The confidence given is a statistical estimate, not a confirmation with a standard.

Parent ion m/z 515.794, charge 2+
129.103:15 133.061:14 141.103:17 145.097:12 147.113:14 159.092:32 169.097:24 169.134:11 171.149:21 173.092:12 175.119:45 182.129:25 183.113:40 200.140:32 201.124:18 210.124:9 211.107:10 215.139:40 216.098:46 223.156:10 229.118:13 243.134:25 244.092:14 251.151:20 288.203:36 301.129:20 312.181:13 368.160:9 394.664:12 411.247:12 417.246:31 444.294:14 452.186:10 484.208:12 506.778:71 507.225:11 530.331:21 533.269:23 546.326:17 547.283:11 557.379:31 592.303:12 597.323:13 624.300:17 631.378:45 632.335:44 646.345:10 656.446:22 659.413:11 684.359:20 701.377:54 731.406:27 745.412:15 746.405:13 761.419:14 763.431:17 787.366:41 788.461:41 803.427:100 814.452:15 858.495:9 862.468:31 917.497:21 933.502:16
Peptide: LEELAQSIK
Posterior probability: 0.99
Chemical formula: C45H79N11O16 | Theoretical neutral mass: 1029.5706 Da | Share of listed intensity explained: 14% | Bond coverage: 6 of 8 | Measured neutral mass: 1029.573 Da
Explained peaks: y_1+ 147.113, y_5+ 546.326, y_6+ 659.413, y_7+ 788.461, y_8+ 917.497, b_2+ 243.134, b_6+ 684.359, y_1-H2O+ 129.103, a_2+ 215.139

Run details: Organism(s): Moorella thermoacetica ATCC 39073. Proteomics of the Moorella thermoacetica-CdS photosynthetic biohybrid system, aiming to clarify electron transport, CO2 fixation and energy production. Recorded for this sample: strain: ATCC 39073. The digesting enzyme was trypsin. Recorded with HCD fragmentation (instrument: Orbitrap Fusion Lumos).